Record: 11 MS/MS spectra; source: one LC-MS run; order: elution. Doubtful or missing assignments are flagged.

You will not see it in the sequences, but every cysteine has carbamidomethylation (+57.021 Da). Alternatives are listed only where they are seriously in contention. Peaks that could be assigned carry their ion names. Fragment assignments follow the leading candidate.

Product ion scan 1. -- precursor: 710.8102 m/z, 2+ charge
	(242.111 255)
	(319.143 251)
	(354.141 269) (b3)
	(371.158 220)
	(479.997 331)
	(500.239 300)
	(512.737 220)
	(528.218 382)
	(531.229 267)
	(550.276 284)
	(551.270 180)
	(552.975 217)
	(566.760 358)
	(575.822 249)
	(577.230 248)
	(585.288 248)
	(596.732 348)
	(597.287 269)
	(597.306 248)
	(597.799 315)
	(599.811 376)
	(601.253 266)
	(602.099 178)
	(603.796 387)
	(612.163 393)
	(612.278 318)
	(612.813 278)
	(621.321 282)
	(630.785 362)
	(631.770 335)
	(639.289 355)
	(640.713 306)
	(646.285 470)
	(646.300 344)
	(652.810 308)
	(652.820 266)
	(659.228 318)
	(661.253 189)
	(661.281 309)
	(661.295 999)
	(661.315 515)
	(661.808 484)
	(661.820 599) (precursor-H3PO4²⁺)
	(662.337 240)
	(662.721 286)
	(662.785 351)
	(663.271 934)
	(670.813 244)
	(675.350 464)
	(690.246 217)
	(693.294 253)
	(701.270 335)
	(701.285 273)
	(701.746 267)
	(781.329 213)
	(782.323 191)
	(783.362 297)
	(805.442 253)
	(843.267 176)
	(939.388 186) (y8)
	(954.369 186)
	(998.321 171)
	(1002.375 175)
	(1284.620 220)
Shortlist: {"HSEKS[Phospho]PPSTENK": "toss-up, 55%"}

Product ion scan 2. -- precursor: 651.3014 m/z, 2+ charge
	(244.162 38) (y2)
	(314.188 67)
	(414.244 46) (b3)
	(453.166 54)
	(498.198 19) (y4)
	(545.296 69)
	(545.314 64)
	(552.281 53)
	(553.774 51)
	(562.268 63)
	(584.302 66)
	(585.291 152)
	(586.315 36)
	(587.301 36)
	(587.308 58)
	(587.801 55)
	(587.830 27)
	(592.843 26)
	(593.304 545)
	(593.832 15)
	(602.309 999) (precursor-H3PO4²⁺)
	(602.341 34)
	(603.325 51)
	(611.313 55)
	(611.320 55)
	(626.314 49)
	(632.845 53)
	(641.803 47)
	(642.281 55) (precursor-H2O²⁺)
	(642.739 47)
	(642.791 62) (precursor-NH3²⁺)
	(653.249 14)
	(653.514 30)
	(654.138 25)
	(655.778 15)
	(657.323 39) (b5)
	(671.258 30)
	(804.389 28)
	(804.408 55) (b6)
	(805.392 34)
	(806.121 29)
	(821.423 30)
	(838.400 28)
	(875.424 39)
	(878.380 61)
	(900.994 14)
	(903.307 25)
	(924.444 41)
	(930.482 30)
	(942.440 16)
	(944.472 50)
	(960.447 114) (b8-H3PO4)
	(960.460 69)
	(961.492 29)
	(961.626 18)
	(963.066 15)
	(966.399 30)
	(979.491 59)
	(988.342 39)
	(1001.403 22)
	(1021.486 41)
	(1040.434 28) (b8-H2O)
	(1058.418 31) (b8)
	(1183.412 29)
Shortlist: {"RKEENFS[Phospho]SPK": "toss-up, 50%", "RKEENFSS[Phospho]PK": "toss-up, 40%"}
Positional isomers that this scan does not fully resolve.
Species: Homo sapiens

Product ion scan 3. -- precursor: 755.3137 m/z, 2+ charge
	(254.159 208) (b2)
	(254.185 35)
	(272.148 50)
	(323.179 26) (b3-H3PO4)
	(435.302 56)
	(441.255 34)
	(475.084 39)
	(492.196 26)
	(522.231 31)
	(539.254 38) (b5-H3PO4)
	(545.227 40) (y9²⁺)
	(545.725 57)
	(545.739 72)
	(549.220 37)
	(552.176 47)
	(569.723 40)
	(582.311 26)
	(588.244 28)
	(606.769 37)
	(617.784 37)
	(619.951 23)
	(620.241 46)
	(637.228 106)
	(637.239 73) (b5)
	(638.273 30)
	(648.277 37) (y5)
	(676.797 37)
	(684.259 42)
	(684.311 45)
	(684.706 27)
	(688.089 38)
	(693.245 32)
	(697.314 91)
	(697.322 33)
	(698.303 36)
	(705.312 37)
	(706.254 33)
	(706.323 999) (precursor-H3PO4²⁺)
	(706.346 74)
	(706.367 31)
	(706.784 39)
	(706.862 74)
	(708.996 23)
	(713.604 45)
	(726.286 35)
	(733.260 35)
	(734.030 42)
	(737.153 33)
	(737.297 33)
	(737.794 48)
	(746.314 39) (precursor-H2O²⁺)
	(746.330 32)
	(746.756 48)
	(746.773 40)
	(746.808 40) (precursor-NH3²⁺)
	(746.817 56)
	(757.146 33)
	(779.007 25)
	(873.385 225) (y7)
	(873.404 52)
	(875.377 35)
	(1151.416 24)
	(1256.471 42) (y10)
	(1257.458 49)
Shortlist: {"RPS[Phospho]TDPQPCSER": "toss-up, 45%", "RPST[Phospho]DPQPCSER": "toss-up, 40%"}
Positional isomers that this scan does not fully resolve.
Species: Homo sapiens

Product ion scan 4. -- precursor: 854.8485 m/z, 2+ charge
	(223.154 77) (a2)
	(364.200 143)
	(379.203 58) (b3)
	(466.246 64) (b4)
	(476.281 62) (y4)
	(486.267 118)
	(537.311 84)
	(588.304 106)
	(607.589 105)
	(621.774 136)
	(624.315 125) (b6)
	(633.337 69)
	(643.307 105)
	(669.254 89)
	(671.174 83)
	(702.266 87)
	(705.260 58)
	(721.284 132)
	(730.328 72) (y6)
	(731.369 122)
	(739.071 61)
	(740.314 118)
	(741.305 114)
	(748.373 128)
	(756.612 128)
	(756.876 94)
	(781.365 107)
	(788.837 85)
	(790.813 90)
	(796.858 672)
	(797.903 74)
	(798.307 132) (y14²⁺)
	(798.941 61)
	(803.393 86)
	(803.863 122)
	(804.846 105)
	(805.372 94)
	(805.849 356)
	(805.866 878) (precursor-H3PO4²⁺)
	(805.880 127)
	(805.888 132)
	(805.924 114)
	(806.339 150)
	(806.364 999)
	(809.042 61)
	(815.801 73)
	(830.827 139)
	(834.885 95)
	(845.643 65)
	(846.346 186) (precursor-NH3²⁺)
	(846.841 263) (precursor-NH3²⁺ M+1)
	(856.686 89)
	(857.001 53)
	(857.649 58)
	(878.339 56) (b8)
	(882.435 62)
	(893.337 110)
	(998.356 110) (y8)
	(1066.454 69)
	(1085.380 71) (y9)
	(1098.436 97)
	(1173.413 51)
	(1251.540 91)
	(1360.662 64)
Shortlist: {"LHQSASSS[Phospho]TSS[Phospho]LSTR": "long shot, 25%", "LHQSASSS[Phospho]TS[Phospho]SLSTR": "long shot, 20%", "LHQSASSSTS[Phospho]S[Phospho]LSTR": "long shot, 15%", "LHQSASSS[Phospho]T[Phospho]SSLSTR": "long shot, 5%"}
Positional isomers that this scan does not fully resolve.

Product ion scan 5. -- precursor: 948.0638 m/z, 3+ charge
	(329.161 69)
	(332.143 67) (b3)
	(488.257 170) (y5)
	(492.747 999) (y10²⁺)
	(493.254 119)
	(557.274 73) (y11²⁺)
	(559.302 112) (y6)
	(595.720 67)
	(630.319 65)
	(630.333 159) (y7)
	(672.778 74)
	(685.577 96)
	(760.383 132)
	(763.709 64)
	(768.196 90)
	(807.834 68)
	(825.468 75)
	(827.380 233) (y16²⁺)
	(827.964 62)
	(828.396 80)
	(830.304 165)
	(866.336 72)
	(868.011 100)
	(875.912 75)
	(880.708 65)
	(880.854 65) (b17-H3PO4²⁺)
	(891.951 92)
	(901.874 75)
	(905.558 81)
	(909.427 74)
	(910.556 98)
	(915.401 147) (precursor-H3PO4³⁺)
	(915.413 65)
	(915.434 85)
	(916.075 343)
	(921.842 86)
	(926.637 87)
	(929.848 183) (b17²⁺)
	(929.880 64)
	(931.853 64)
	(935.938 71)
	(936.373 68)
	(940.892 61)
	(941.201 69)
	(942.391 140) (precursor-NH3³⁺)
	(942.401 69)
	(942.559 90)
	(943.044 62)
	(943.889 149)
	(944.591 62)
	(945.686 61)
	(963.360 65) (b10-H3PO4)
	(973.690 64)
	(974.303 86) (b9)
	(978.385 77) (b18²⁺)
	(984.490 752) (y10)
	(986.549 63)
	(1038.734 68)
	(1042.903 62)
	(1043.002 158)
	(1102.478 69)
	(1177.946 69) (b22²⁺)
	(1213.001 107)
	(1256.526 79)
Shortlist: {"TTESGS[Phospho]DSESKPDQEAEPQEAAGAQGR": "long shot, 25%", "TTES[Phospho]GSDSESKPDQEAEPQEAAGAQGR": "long shot, 25%", "TTESGSDS[Phospho]ESKPDQEAEPQEAAGAQGR": "long shot, 20%", "T[Phospho]TESGSDSESKPDQEAEPQEAAGAQGR": "long shot, 5%"}
Positional isomers that this scan does not fully resolve.

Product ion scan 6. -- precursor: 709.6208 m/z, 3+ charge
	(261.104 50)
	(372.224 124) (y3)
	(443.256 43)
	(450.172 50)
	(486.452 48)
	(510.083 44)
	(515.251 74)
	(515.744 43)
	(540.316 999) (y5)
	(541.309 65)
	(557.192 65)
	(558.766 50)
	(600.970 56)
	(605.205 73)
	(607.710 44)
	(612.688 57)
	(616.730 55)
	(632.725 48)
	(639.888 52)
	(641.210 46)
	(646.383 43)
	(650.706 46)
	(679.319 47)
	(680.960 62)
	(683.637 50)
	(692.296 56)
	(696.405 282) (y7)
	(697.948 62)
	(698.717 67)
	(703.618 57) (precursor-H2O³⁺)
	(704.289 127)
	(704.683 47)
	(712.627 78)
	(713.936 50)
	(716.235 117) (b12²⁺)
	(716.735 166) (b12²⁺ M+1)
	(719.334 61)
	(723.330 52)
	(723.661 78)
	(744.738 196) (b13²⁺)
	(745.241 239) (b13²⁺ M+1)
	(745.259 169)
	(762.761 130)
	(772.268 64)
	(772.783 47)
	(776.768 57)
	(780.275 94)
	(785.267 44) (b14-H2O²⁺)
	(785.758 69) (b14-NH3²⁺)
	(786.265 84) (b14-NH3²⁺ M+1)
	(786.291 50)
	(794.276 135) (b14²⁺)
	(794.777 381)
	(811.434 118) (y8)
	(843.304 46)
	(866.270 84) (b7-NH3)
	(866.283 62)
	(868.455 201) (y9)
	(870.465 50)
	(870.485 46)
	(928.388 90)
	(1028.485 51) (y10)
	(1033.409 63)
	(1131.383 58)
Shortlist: {"QGSEHTY[Phospho]ESCGDGVPAPQK": "likely, 80%", "QGS[Phospho]EHTYESCGDGVPAPQK": "long shot, 5%"}
Positional isomers that this scan does not fully resolve.
Species: Homo sapiens

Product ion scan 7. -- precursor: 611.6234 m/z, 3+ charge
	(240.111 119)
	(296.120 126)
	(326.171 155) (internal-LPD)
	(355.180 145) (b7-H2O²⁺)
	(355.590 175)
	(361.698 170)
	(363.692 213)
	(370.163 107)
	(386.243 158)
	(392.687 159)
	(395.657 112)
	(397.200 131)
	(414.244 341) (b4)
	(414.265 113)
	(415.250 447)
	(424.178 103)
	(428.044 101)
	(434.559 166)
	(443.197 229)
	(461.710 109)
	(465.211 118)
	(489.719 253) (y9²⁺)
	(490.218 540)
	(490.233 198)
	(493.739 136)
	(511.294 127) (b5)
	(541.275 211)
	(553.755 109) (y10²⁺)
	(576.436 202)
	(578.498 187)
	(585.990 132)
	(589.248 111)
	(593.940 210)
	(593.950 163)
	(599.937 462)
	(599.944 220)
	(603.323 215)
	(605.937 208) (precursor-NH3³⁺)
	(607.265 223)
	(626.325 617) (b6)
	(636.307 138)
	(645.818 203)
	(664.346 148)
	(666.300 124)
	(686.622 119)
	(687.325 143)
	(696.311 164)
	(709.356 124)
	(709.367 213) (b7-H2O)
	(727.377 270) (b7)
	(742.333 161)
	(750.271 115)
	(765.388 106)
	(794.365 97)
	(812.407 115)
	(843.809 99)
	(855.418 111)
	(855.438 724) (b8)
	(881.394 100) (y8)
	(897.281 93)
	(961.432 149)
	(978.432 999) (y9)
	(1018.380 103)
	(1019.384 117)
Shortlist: {"RGSLPDTQPSQGPS[Phospho]TPK": "toss-up, 50%", "RGSLPDTQPSQGPST[Phospho]PK": "long shot, 35%"}
Positional isomers that this scan does not fully resolve.
Species: Homo sapiens

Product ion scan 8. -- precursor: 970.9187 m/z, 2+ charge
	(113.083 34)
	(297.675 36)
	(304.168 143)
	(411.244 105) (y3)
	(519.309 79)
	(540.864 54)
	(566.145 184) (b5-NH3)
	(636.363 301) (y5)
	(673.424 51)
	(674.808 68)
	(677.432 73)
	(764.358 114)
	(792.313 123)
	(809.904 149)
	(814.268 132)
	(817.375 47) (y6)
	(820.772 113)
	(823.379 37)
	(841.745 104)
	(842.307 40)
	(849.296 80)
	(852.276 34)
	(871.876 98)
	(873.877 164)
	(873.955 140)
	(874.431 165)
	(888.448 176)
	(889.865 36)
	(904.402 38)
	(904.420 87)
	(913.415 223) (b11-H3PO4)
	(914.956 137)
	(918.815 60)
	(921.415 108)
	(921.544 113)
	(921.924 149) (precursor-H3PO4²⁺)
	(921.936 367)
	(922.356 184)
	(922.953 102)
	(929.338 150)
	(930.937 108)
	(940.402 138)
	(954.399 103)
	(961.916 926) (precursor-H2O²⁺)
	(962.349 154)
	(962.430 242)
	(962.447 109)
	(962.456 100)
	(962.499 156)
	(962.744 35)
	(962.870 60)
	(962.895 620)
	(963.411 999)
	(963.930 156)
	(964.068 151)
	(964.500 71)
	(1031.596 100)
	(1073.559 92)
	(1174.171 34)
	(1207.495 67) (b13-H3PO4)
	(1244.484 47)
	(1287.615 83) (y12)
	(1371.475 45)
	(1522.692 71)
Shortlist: {"QAST[Phospho]DAGTAGALT[Phospho]PQHVR": "toss-up, 45%", "QAS[Phospho]TDAGTAGALT[Phospho]PQHVR": "toss-up, 45%"}
Positional isomers that this scan does not fully resolve.
Species: Homo sapiens

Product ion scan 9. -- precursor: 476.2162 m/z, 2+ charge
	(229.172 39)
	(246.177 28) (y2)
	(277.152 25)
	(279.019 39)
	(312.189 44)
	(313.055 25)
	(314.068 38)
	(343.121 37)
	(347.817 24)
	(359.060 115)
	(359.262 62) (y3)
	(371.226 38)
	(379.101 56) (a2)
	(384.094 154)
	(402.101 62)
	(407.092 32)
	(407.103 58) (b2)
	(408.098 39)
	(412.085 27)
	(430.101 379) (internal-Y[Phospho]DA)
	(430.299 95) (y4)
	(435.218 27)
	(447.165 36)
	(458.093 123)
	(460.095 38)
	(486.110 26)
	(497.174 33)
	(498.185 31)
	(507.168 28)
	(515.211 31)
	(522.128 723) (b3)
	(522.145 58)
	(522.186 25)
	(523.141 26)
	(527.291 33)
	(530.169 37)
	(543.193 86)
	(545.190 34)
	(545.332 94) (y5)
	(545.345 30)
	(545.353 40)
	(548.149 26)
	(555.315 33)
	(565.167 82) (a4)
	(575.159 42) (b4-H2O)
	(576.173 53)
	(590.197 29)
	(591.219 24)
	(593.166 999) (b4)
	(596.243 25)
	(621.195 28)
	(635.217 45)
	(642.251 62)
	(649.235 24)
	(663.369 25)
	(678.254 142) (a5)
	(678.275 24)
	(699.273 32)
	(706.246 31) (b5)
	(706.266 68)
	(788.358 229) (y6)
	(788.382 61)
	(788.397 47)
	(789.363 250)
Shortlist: {"YY[Phospho]DALVK": "very likely, 95%"}
Species: Homo sapiens

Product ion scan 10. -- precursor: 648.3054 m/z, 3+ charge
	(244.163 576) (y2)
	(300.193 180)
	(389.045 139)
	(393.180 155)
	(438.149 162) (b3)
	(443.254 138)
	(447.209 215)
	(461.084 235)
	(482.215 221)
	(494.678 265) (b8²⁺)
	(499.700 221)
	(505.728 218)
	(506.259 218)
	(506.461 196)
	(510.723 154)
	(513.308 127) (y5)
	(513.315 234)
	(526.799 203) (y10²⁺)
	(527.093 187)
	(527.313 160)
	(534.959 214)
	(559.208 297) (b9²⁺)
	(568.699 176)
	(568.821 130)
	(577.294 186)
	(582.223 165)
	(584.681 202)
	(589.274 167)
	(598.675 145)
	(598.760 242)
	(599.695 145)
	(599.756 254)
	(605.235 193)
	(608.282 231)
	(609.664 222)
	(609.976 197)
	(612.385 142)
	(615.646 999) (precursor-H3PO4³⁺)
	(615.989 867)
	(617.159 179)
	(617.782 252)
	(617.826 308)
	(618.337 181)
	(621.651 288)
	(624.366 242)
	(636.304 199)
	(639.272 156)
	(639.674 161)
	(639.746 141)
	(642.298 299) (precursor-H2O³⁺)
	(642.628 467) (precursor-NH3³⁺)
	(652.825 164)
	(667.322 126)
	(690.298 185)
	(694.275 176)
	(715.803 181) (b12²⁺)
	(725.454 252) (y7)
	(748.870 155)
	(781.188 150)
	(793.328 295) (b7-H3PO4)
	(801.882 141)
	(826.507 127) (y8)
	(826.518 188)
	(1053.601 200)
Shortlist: {"NRS[Phospho]SGKT[Phospho]PETLVPTAPK": "long shot, 35%", "NRSS[Phospho]GKT[Phospho]PETLVPTAPK": "long shot, 30%", "NRS[Phospho]S[Phospho]GKTPETLVPTAPK": "long shot, 20%"}
Positional isomers that this scan does not fully resolve.
Species: Homo sapiens

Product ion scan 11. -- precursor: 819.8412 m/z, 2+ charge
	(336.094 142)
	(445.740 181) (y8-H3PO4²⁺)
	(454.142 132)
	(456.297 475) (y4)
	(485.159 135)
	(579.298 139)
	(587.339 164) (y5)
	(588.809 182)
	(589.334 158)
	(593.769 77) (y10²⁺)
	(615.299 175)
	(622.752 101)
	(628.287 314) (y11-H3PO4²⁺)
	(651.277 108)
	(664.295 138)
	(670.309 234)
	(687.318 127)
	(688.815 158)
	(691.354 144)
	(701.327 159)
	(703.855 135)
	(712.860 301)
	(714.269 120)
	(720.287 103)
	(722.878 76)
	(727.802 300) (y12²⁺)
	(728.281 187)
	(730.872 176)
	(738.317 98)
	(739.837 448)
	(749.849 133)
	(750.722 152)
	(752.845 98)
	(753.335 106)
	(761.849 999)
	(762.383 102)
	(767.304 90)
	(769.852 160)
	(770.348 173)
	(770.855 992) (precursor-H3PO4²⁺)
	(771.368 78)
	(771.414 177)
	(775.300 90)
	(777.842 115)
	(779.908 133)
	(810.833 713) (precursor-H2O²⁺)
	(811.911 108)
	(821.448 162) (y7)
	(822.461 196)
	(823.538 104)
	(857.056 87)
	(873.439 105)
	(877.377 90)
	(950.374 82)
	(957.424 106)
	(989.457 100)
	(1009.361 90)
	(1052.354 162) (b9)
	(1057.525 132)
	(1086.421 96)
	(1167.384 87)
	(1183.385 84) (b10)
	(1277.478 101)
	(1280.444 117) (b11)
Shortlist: {"SPTS[Phospho]PTS[Phospho]PHMPALR": "likely, 70%", "SPTSPT[Phospho]S[Phospho]PHMPALR": "long shot, 15%", "S[Phospho]PTSPTS[Phospho]PHMPALR": "long shot, 10%", "SPT[Phospho]SPTS[Phospho]PHMPALR": "long shot, 5%"}
Positional isomers that this scan does not fully resolve.
Species: Homo sapiens

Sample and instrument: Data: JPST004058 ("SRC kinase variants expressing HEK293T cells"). Material from Homo sapiens was analysed. The sample: strain: HEK293T; material: cell lysate; extract: TiO2 phosphopeptide enrichment. The digestion used trypsin.